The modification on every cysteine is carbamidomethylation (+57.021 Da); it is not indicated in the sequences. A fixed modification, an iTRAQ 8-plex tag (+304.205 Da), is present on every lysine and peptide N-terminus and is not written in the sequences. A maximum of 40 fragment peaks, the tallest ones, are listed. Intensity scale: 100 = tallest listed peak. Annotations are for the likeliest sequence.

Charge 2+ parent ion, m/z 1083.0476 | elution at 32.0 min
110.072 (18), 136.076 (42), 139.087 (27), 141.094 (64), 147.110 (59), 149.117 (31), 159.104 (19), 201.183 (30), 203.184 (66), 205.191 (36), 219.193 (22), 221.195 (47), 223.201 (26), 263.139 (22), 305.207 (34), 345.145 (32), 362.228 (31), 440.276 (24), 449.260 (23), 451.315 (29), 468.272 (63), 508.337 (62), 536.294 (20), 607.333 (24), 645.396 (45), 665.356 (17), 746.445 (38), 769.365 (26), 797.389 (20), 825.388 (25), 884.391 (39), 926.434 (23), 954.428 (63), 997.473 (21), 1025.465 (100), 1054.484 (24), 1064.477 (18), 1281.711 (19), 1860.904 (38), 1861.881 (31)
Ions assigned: Imm-H 110.072 | Imm-Y 136.076 | a1 440.276 | y1 451.315 | b1 468.272 | y2 508.337 | y3 645.396 | y4 746.445 | b4 769.365 | b5 884.391 | y9 1281.711
Candidate: YGEDDSTSFITHGK - almost certain
Theoretical neutral mass: 2164.0898 Da; Matched intensity: 29%; Cleavages seen: 7 of 13; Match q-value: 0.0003; Protein match: Protein containing Polysaccharide lyase family 8, central (C7M84_023749, A0A3R7QLT7); Species: Penaeus vannamei; Precursor neutral mass: 2164.081 Da

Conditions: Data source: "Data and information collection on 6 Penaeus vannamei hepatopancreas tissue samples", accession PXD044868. The sample was obtained from Penaeus vannamei. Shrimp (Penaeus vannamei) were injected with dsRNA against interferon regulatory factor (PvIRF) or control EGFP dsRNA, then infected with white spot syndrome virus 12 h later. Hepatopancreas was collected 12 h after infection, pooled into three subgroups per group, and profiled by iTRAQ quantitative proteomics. Experimental condition: material: hepatopancreas; treatment: white spot syndrome virus infection; time: 12 h post infection. The protease here was trypsin. Which instrument? Q Exactive HF.